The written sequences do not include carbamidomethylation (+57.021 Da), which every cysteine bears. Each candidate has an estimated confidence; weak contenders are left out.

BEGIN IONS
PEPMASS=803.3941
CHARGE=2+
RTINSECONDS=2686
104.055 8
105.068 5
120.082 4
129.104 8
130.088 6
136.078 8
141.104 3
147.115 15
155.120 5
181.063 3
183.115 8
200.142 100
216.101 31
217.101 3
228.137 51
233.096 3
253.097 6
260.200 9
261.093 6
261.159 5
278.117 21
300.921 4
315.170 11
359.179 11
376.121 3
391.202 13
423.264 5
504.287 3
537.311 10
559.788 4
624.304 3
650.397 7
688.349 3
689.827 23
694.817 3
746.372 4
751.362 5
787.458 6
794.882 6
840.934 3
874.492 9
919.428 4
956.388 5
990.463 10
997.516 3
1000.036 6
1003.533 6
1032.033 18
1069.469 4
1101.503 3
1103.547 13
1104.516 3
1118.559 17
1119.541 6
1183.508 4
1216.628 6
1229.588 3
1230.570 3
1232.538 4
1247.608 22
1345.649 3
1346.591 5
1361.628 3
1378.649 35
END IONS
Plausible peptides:
1. NIMEDESHLNYLK [secure]
Calculated mass: 1604.7505 Da; Precursor error: +14.4 ppm; Share of listed intensity explained: 71%; Bond coverage: 12 of 12; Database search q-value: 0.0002; Protein match: Glutaredoxin-like protein NrdH (nrdH, A0AAW9K100); Location: 33-45; Residues the ladder does not order: none
Marked peaks:
104.055,immonium M
129.104,y1-18
130.088,y1-17
136.078,immonium Y
147.115,y1
200.142,a2
228.137,b2
233.096,ME-28 internal
260.200,y2
261.093,ME internal
278.117,NY internal
359.179,b3
376.121,MED internal
391.202,LNY internal
423.264,y3
504.287,LNYL internal
537.311,y4
559.788,y9^2
624.304,y10^2
650.397,y5
689.827,y11^2
746.372,y12^2
787.458,y6
794.882,parent-17^2
874.492,y7
956.388,b8
1003.533,y8
1069.469,b9
1118.559,y9
1183.508,b10
1229.588,y10-18
1230.570,y10-17
1247.608,y10
1346.591,b11
1361.628,y11-17
1378.649,y11

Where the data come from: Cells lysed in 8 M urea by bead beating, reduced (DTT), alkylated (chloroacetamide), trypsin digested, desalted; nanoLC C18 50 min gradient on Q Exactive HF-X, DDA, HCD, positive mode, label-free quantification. Experimental condition: material: bacterial cells; medium: meat simulation medium; time: exponential growth phase. Peptides were generated by digestion with trypsin. Spectra were acquired by HCD fragmentation; the instrument was Q Exactive HF-X.